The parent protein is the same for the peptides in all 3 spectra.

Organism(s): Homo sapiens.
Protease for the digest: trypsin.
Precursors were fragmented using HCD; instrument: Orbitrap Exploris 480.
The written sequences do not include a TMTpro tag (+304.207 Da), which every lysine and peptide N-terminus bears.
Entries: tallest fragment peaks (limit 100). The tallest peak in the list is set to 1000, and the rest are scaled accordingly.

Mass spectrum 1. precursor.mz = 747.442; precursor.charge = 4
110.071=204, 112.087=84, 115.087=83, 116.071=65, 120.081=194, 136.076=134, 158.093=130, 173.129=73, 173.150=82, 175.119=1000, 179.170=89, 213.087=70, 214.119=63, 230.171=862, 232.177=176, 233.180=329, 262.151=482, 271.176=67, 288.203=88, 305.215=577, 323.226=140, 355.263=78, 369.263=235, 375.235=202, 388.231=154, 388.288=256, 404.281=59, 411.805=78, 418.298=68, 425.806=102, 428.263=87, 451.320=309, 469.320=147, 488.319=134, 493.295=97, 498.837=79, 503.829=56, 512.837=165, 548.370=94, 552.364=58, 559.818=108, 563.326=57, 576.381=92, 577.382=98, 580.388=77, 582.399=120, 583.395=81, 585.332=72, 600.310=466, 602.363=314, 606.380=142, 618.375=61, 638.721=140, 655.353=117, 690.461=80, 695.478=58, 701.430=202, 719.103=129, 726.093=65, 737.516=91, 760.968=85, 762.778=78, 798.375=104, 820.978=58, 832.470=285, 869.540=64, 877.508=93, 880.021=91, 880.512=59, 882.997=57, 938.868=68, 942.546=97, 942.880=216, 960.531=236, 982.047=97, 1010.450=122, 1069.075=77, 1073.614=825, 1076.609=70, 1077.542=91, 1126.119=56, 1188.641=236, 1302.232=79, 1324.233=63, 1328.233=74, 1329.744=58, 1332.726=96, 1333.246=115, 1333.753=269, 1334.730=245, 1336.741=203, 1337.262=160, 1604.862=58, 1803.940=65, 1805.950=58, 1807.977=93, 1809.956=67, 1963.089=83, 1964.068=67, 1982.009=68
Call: KISSPTGSKDLQMVNISLR
Est. probability: 99%
Peak identities:
  175.12 y1
  288.20 y2
  375.24 y3
  488.32 y4
  602.36 y5
  701.43 y6
  832.47 y7
  960.53 y8
  1073.61 y9
  1188.64 y10
  883.00 y13^2+
  1963.09 y15
  982.05 y15^2+
  1069.08 y17^2+
  737.52 b1
  369.26 b1^2+
  425.81 b2^2+
  469.32 b3^2+
  512.84 b4^2+
  638.72 b10^3+
  719.10 b12^3+
  762.78 b13^3+
  158.09 y1-NH3
  271.18 y2-NH3
  585.33 y5-NH3
  503.83 b4-H2O^2+
  112.09 Imm-R-NH3
  305.22 cleaved tag

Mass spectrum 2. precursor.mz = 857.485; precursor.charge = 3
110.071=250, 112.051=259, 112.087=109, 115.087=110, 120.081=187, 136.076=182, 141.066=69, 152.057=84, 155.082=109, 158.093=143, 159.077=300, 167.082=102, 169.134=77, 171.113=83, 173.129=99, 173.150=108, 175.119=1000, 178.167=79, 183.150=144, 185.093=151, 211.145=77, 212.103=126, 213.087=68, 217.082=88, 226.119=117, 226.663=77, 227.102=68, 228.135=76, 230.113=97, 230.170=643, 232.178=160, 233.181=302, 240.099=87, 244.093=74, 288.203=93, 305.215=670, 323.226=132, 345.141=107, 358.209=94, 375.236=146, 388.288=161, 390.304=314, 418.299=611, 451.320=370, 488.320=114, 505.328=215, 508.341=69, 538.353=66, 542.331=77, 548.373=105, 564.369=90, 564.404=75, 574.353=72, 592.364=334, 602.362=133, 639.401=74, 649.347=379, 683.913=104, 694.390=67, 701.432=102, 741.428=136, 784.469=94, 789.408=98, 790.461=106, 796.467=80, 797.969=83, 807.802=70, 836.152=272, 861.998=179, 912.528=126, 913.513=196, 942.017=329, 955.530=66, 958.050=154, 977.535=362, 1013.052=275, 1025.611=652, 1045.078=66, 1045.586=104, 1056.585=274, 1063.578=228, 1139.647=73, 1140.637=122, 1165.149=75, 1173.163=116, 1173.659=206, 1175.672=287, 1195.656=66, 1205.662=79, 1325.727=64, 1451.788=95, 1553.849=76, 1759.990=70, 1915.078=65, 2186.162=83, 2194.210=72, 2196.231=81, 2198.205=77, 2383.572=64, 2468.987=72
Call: ISSPTGSKDLQM(+15.99)VNISLR
Est. probability: 99%
Peak identities:
  175.12 y1
  288.20 y2
  375.24 y3
  488.32 y4
  602.36 y5
  701.43 y6
  418.30 b1
  505.33 b2
  592.36 b3
  790.46 b5
  683.91 b8^2+
  741.43 b9^2+
  797.97 b10^2+
  862.00 b11^2+
  2196.23 b15
  158.09 y1-NH3
  358.21 y3-NH3
  784.47 y7-CH4SO
  912.53 y8-CH4SO
  1025.61 y9-CH4SO
  1140.64 y10-CH4SO
  574.35 b3-H2O
  390.30 a1
  564.37 a3
  836.15 p-CH4SO^3+
  112.09 Imm-R-NH3
  305.22 cleaved tag

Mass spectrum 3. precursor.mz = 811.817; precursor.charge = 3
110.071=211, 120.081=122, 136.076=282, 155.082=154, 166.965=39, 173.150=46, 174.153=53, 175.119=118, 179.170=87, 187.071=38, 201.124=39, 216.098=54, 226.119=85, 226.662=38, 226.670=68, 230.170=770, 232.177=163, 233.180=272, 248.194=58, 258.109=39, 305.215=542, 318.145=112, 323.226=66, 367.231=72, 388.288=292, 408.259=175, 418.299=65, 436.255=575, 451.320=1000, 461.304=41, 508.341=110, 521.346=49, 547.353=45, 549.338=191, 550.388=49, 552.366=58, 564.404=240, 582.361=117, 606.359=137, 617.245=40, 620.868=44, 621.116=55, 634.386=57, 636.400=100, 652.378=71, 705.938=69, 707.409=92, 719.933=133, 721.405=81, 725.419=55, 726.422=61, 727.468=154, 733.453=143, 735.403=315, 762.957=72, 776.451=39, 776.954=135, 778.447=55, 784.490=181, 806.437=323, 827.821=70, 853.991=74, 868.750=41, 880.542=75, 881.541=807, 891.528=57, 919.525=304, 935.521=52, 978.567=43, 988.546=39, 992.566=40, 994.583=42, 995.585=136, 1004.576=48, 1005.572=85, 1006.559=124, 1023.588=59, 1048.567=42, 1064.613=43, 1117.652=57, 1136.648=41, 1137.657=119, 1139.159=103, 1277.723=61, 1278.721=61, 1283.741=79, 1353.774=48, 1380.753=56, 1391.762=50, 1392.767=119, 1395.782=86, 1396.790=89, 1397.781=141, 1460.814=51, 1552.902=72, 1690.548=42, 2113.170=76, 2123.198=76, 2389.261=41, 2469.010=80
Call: MLGEALSKNPGYIK
Est. probability: 99%
Peak identities:
  451.32 y1
  564.40 y2
  727.47 y3
  784.49 y4
  881.54 y5
  995.59 y6
  436.26 b1
  549.34 b2
  606.36 b3
  735.40 b4
  806.44 b5
  919.53 b6
  1006.56 b7
  719.93 b8^2+
  1552.90 b9
  776.95 b9^2+
  853.99 b11^2+
  935.52 b12^2+
  978.57 y6-NH3
  705.94 y7-NH3^2+
  988.55 b7-H2O
  408.26 a1
  521.35 a2
  707.41 a4
  778.45 a5
  891.53 a6
  155.08 internal-PG
  187.07 internal-GE
  201.12 internal-LS
  258.11 internal-GEA
  318.15 internal-PGY
  547.35 internal-KN
  634.39 internal-SKN
  136.08 Imm-Y
  305.22 cleaved tag

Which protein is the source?
Prohibitin-2 (PHB2, Q99623).

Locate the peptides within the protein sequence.
KISSPTGSKDLQMVNISLR (89-107), ISSPTGSKDLQMVNISLR (90-107), MLGEALSKNPGYIK (237-250).

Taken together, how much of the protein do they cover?
The coverage comes to 33 of 299 residues, or 11%.